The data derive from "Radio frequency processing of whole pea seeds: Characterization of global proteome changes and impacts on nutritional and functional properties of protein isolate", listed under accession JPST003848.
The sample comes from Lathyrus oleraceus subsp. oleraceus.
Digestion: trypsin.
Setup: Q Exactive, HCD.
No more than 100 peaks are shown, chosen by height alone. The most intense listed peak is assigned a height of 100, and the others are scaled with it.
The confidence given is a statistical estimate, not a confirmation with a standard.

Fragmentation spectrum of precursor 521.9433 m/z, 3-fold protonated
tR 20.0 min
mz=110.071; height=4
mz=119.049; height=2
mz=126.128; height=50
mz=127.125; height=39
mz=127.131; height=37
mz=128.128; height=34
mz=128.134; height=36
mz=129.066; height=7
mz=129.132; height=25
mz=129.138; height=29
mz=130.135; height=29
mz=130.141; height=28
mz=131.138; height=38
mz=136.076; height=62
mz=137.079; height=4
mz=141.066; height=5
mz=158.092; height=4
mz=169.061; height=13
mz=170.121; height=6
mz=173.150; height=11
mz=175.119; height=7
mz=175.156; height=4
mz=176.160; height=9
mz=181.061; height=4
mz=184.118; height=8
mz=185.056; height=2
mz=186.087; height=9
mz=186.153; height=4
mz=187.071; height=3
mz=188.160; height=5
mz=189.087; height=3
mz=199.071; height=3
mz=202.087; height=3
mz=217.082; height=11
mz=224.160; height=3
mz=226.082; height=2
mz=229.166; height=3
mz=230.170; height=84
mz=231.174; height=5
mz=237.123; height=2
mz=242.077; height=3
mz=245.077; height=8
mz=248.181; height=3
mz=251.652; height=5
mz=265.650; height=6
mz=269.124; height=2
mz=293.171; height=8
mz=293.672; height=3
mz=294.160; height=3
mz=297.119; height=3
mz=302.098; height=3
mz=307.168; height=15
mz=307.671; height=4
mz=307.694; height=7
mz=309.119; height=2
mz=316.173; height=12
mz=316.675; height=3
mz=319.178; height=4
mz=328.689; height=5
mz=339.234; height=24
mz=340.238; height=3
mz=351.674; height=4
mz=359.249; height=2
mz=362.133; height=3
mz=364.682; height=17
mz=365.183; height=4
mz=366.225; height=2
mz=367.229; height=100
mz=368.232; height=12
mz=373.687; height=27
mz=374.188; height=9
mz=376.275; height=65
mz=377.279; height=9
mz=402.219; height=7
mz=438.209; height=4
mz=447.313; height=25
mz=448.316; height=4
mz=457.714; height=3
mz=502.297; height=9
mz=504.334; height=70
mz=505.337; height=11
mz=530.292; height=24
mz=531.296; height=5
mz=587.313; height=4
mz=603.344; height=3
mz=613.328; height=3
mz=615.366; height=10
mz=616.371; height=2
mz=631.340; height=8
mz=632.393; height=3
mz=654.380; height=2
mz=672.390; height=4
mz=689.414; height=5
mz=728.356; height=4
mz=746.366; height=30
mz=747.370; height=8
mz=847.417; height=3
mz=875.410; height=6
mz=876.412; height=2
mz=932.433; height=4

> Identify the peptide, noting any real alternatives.
(tmt)-HYTDEGQGAK(tmt)
Conf.: very high

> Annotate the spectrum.
110.07,H immonium
126.13,reporter ion
127.13,reporter ion
127.13,reporter ion
128.13,reporter ion
128.13,reporter ion
129.07,GA internal
129.13,reporter ion
129.14,reporter ion
130.14,reporter ion
130.14,reporter ion
131.14,reporter ion
136.08,Y immonium
137.08,Y immonium isotope
158.09,GQ-CO internal
169.06,EG-H2O internal
184.12,b1++
186.09,GQ internal
187.07,EG internal
189.09,TD-CO internal
199.07,TD-H2O internal
217.08,TD internal
224.16,y2++
230.17,cleaved tag
231.17,cleaved tag isotope
245.08,DE internal
265.65,b2++
302.10,DEG internal
307.17,b3-H2O++
307.67,b3-H2O++ isotope
316.17,b3++
316.68,b3++ isotope
339.23,a1+
340.24,a1+ isotope
359.25,y1-NH3+
364.68,b4-H2O++
365.18,b4-H2O++ isotope
367.23,b1+
368.23,b1+ isotope
373.69,b4++
374.19,b4++ isotope
376.28,y1+
377.28,y1+ isotope
438.21,b5++
447.31,y2+
448.32,y2+ isotope
457.71,b6-H2O++
502.30,a2+
504.33,y3+
505.34,y3+ isotope
530.29,b2+
531.30,b2+ isotope
603.34,a3+
613.33,b3-H2O+
615.37,y4-NH3+
616.37,y4-NH3+ isotope
631.34,b3+
632.39,y4+
672.39,y5-NH3+
689.41,y5+
728.36,b4-H2O+
746.37,b4+
747.37,b4+ isotope
847.42,a5+
875.41,b5+
876.41,b5+ isotope
932.43,b6+

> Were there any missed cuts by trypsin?
None.